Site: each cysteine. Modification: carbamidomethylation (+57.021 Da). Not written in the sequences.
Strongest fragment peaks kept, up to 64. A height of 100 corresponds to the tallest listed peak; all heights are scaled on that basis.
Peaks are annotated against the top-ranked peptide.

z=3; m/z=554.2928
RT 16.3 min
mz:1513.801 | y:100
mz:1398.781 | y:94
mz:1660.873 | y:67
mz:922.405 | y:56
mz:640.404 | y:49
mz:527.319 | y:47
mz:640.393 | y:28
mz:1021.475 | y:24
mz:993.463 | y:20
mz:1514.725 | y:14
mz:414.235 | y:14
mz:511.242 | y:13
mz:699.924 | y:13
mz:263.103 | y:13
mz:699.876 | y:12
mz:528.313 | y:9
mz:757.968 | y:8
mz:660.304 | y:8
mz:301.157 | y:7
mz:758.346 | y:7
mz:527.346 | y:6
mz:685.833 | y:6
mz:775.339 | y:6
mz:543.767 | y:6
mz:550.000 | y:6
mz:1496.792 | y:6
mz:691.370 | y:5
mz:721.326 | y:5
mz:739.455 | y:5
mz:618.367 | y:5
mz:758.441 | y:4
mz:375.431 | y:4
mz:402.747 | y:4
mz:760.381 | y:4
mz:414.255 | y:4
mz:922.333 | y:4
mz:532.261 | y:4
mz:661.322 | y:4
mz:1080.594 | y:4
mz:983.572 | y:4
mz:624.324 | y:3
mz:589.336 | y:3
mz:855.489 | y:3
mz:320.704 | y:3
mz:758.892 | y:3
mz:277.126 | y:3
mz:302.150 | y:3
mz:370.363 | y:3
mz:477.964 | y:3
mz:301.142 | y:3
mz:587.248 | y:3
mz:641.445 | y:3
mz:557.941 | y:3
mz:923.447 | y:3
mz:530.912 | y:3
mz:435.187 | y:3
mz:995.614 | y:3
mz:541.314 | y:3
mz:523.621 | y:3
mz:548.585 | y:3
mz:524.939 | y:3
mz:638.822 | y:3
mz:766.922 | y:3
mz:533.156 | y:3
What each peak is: y4 = 414.235; y5 +L = 527.319; y6 +I = 640.404; y6 2+ = 320.704; y12 = 1398.781; y13 +D = 1513.801; b2 +FD = 263.103; b7 = 922.405; b8 +V = 1021.475; b8 2+ = 511.242; b10 2+ +IL = 624.324; p = 1660.873
Top candidate: FDYRPQDVILLN[Ammonia-loss]GK
Match probability: 0.70

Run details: The digesting enzyme was trypsin. Data were collected with CID fragmentation on autoflex.